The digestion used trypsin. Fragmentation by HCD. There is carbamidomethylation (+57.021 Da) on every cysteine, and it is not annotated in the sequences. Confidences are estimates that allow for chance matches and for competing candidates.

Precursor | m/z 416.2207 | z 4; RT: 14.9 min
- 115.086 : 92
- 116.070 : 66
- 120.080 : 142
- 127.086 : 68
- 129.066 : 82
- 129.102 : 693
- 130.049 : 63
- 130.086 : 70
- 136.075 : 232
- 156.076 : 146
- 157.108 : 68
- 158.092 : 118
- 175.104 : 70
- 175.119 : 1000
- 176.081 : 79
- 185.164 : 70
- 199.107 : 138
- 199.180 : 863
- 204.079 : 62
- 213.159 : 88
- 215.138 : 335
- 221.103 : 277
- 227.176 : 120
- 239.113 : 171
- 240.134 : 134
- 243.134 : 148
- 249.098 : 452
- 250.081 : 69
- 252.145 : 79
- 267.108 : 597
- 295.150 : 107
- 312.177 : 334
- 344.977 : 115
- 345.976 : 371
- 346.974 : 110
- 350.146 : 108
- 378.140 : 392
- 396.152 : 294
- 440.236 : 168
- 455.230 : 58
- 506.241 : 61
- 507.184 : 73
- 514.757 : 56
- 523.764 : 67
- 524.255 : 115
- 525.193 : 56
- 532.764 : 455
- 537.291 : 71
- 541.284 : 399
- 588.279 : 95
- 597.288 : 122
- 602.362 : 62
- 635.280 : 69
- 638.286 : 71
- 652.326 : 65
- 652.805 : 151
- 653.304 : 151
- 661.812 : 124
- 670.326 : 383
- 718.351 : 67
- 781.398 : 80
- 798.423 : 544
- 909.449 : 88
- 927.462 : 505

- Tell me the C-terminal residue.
  Arginine, symbol R.

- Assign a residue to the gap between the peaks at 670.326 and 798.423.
  That is a gap of 128.097, so it matches lysine (K) (residue mass 128.095).

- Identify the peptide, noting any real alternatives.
  ILLEEHEKETQHR, confident

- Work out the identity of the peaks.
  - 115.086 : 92 none
- 116.070 : 66 none
- 120.080 : 142 none
- 127.086 : 68 none
- 129.066 : 82 none
- 129.102 : 693 none
- 130.049 : 63 none
- 130.086 : 70 none
- 136.075 : 232 none
- 156.076 : 146 none
- 157.108 : 68 y1-H2O
- 158.092 : 118 y1-NH3
- 175.104 : 70 none
- 175.119 : 1000 y1
- 176.081 : 79 none
- 185.164 : 70 none
- 199.107 : 138 none
- 199.180 : 863 a2
- 204.079 : 62 none
- 213.159 : 88 none
- 215.138 : 335 internal LE-CO
- 221.103 : 277 none
- 227.176 : 120 b2
- 239.113 : 171 internal EH-CO
- 240.134 : 134 none
- 243.134 : 148 internal LE
- 249.098 : 452 internal EH-H2O
- 250.081 : 69 none
- 252.145 : 79 none
- 267.108 : 597 internal EH
- 295.150 : 107 y2-NH3
- 312.177 : 334 y2
- 344.977 : 115 none
- 345.976 : 371 none
- 346.974 : 110 none
- 350.146 : 108 none
- 378.140 : 392 internal EEH-H2O
- 396.152 : 294 internal EEH
- 440.236 : 168 y3
- 455.230 : 58 y7-H2O++
- 506.241 : 61 none
- 507.184 : 73 none
- 514.757 : 56 none
- 523.764 : 67 y8-H2O++
- 524.255 : 115 y4-NH3
- 525.193 : 56 internal EEHE
- 532.764 : 455 y8++
- 537.291 : 71 none
- 541.284 : 399 y4
- 588.279 : 95 y9-H2O++
- 597.288 : 122 y9++
- 602.362 : 62 none
- 635.280 : 69 none
- 638.286 : 71 none
- 652.326 : 65 none
- 652.805 : 151 y10-H2O++
- 653.304 : 151 y5-NH3
- 661.812 : 124 y10++
- 670.326 : 383 y5
- 718.351 : 67 y11++
- 781.398 : 80 y6-NH3
- 798.423 : 544 y6
- 909.449 : 88 y7-H2O
- 927.462 : 505 y7

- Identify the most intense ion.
  The peak at m/z 175.119 is the ion y1, which here means the last residue (R), charge 1+.